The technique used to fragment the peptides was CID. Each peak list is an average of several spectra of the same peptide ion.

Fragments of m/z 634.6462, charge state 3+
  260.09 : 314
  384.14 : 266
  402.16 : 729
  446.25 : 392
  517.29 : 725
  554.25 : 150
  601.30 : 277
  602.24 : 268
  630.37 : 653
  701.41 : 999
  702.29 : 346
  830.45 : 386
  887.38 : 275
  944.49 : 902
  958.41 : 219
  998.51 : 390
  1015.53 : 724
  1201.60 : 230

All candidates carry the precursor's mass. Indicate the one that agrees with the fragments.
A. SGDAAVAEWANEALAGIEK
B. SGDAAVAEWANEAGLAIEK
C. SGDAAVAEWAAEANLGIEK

Best fit: A
Ion matches (b and y): 13 for A, 11 for B and 9 for C.

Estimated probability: 0.99
Peak identities: 260.09: b(3) | 384.14: b(5)-H2O | 402.16: b(5) | 446.25: y(4) | 517.29: y(5) | 554.25: b(7)-H2O | 601.30: y(11)^2+ | 630.37: y(6) | 701.41: y(7) | 830.45: y(8) | 887.38: b(9) | 944.49: y(9) | 958.41: b(10) | 998.51: y(10)-NH3 | 1015.53: y(10) | 1201.60: y(11)